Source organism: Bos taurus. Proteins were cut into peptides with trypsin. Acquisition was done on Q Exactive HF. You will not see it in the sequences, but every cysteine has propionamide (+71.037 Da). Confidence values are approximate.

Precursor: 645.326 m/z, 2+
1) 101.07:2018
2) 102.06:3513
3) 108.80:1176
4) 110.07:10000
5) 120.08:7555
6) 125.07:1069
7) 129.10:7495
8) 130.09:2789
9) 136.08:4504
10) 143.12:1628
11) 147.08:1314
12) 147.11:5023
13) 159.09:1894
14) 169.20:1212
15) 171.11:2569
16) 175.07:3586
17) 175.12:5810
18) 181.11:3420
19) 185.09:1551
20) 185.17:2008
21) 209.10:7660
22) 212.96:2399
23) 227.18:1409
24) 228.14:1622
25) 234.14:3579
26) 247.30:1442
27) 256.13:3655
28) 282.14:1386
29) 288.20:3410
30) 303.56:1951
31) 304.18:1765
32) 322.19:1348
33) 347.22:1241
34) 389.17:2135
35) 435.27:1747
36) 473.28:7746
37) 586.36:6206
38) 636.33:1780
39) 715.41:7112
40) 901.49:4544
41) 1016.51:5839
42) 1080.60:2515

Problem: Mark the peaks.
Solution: 175.12 y1; 288.20 y2; 473.28 y4; 586.36 y5; 715.41 y6; 901.49 y7; 1016.51 y8; 175.07 b2; 389.17 b4; 256.13 b3-H2O; 147.08 a2; 101.07 immonium Q; 159.09 immonium W

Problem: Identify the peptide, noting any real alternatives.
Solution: SSVDWQ(deam)IGQLR [near certain, 99%]

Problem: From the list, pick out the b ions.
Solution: b2 and b4.

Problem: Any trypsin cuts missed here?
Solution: Zero missed sites.

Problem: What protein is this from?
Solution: Argininosuccinate lyase (ASL, Q3SZJ0), residues 446 to 456.